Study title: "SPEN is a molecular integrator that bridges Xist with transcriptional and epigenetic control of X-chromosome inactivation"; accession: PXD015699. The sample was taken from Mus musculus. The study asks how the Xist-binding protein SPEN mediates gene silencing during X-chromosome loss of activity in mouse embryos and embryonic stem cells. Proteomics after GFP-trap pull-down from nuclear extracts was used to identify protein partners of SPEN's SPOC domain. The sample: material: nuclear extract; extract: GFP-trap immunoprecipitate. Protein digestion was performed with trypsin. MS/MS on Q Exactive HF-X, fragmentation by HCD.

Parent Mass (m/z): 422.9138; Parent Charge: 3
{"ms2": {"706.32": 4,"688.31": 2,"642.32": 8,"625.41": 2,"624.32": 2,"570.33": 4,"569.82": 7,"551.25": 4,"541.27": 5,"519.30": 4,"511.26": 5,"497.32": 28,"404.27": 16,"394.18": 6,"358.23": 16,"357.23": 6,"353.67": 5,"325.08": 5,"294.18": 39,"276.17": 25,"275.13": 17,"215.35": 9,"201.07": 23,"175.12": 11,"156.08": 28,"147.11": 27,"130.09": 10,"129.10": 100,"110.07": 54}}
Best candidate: KTSTSHKPPRK, 0.99
Modified residues: none | Molecular formula: C54H95N19O16 | Calculated mass: 1265.7204 Da | Error: -0.7 ppm | Explained intensity: 51% | Cleavages seen: 5 of 10 | Source protein: Microtubule-associated protein 6 (Map6, Q7TSJ2) | Position in protein: 515-525 | Protein's organism: Mus musculus | Stretches of unproven order: S3-H6, P8-R10
Fragment matches:
- 147.11: y1
- 497.32: y4
- 625.41: y5
- 519.30: y9 2+
- 569.82: y10 2+
- 642.32: b6
- 129.10: y1-H2O
- 130.09: y1-NH3
- 624.32: b6-H2O
- 110.07: imm(H)